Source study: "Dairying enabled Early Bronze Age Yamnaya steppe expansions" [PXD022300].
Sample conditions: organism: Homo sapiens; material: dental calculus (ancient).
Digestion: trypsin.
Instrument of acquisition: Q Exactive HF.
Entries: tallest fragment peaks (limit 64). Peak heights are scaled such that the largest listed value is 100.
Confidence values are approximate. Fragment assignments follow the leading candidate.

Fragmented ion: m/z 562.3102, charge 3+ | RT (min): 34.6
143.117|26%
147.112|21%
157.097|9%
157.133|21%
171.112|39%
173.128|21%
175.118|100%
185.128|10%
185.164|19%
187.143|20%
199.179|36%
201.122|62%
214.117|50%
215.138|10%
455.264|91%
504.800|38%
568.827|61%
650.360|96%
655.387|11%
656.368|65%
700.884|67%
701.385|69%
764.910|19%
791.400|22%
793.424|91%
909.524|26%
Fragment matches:
  175.118 y1 +R
  909.524 y8
  455.264 y8++
  504.800 y9++ +V
  568.827 y10++ +Q
  650.360 y11++ +Y
  700.884 y12++ +T
  764.910 y14++ +GA
  793.424 y15++ +G
  157.097 b2 +VG
  214.117 b3 +G
  701.385 y12++ isotope
Suggested sequence: VGGATYQVPVEVRPGR
P(correct): 0.99
Calculated mass: 1683.9057 Da
Intensity explained: 65%
Bond coverage: 9 of 15
Observed mass: 1683.909 Da
Order not fixed by the main ion series: P9-G15